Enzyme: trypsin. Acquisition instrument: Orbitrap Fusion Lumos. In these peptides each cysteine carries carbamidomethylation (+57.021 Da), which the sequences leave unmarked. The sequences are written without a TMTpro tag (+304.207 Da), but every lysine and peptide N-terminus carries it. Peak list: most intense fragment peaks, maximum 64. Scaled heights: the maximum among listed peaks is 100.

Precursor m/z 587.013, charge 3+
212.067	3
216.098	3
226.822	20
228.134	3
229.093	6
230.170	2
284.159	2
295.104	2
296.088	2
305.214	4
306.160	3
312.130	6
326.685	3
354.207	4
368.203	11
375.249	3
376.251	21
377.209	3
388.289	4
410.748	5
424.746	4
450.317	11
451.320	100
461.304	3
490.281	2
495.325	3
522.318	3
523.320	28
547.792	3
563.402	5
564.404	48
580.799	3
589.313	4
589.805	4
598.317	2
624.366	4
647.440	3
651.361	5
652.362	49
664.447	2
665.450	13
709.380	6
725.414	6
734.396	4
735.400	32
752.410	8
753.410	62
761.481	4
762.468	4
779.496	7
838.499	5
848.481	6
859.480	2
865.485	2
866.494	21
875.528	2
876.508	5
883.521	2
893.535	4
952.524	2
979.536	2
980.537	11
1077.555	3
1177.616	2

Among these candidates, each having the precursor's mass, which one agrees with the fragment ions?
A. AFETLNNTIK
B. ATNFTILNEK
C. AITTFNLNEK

Option A. The number of matched b and y ions is 11 for A, 3 for B and 4 for C.

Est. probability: 99%
Ion assignments:
y1 451.32
y2 564.40
y3 665.45
y4 779.50
y5 893.54
b1 376.25
b2 523.32
b3 652.36
b4 753.41
b5 866.49
b6 980.54
y3-H2O 647.44
y4-H2O 761.48
y4-NH3 762.47
y5-H2O 875.53
y5-NH3 876.51
b4-H2O 735.40
b5-H2O 848.48
b7-NH3 1077.56
b8-H2O 1177.62
a2 495.33
a3 624.37
a4 725.41
a5 838.50
int NT 216.10
int LN 228.13
int NN 229.09
intact tag 305.21